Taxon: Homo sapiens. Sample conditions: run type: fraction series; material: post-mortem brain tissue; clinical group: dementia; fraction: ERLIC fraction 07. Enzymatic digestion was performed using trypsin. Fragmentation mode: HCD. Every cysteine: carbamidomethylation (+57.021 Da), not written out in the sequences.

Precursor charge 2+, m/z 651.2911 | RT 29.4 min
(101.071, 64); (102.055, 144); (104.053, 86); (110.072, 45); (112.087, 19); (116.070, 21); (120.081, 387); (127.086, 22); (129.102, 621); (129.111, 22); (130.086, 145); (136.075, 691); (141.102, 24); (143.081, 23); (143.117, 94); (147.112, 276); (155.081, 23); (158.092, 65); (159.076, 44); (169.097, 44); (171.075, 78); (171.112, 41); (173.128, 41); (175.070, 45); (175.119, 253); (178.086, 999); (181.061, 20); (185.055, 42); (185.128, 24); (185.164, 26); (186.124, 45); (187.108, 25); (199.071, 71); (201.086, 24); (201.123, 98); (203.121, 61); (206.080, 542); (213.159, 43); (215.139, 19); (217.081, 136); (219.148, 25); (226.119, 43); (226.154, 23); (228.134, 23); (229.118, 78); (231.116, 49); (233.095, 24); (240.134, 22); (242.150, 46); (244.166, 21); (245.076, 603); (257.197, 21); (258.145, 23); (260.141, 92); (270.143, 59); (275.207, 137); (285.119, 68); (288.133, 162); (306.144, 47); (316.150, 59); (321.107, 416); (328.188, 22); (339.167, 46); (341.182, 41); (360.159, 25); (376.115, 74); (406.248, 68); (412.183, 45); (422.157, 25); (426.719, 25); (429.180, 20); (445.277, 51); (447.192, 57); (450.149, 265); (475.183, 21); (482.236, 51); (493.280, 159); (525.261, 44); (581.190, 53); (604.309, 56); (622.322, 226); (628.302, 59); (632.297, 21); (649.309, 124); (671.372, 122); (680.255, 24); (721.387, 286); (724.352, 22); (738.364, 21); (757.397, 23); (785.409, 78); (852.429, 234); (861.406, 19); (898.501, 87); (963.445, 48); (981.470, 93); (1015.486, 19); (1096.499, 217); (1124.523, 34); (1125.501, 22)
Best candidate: [Acetyl]-YDEMVESMKK - 0.99
Calculated mass: 1300.5679 Da
Precursor error: -0.2 ppm
Backbone bonds with an ion: 9 of 9
Protein match: 14-3-3 protein epsilon (YWHAE, P62258)
Fragment assignments:
immonium E: 102.06
immonium M: 104.05
y1-H2O: 129.10
y1-NH3: 130.09
immonium Y: 136.08
y1: 147.11
a1: 178.09
internal ES-H2O: 199.07
internal VE-CO: 201.12
internal MV-CO: 203.12
b1: 206.08
internal ES: 217.08
internal VE: 229.12
internal MV: 231.12
internal DE: 245.08
y2-H2O: 257.20
internal MK: 260.14
y2: 275.21
internal VES: 316.15
b2: 321.11
internal EMV: 360.16
internal DEM: 376.12
y3: 406.25
a3: 422.16
y7²⁺: 426.72
internal MVES: 447.19
b3: 450.15
internal DEMV: 475.18
y8-H2O²⁺: 482.24
y4: 493.28
b4: 581.19
y5-H2O: 604.31
y5: 622.32
b5: 680.26
y6: 721.39
y7: 852.43
y8: 981.47
y9: 1096.50